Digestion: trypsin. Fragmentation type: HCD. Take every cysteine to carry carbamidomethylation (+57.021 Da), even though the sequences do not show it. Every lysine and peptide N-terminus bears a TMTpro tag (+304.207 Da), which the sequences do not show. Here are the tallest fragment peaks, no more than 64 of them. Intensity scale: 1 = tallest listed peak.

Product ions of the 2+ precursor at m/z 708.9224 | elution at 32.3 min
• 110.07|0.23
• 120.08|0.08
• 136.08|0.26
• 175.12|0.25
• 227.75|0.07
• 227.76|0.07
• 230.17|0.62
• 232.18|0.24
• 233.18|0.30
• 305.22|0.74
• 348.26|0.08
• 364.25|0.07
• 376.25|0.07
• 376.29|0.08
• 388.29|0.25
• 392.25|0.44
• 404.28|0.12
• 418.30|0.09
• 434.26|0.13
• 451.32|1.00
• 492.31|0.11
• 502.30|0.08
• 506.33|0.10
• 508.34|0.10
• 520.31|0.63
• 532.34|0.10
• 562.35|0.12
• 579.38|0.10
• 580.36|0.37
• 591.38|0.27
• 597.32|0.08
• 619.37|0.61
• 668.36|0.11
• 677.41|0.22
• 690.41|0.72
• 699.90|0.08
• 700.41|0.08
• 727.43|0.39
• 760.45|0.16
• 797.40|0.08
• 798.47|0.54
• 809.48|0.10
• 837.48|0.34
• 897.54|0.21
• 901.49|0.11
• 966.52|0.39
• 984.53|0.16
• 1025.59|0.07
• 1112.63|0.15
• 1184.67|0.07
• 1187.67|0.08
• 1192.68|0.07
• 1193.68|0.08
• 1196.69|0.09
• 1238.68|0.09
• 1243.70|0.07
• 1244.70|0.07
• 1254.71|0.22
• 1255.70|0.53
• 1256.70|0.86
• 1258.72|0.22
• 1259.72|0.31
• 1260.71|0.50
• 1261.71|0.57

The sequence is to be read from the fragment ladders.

Precursor m/z = 708.9224, charge = 2+, neutral mass = 1415.830 Da.

Here is the y series, read from the C-terminus and starting from water plus a proton (19.018):
y1 451.32: +432.30 = K(+304.21)
y2 580.36: +129.04 = E
y3 727.43: +147.07 = F
y4 798.47: +71.04 = A
y5 897.54: +99.07 = V
y6 1025.59: +128.05 = Q
Beyond the last y ion, up to the whole peptide (MH+): 391.25 = S with the terminal +304.21

Take a proton (1.007) as the start and read the b series from the N-terminus:
b1 392.25: +391.24 = S with the terminal +304.21
b2 520.31: +128.06 = Q
b3 619.37: +99.06 = V
b4 690.41: +71.04 = A
b5 837.48: +147.07 = F
b6 966.52: +129.04 = E
Subtracting water and the last b ion from MH+: 432.31 = K(+304.21)

Match = SQVAFEK, mass (calc.) = 1415.827 Da.

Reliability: very strong, 99%
Annotation:
immonium F 120.08
tag ion 305.22
a1 364.25
b1 392.25
y1 451.32
a2 492.31
b2-H2O 502.30
b2 520.31
y2-H2O 562.35
y2 580.36
a3 591.38
b3 619.37
b4 690.41
precursor-NH3(2+) 700.41
y3 727.43
y4 798.47
a5 809.48
b5 837.48
y5 897.54
b6 966.52
y6 1025.59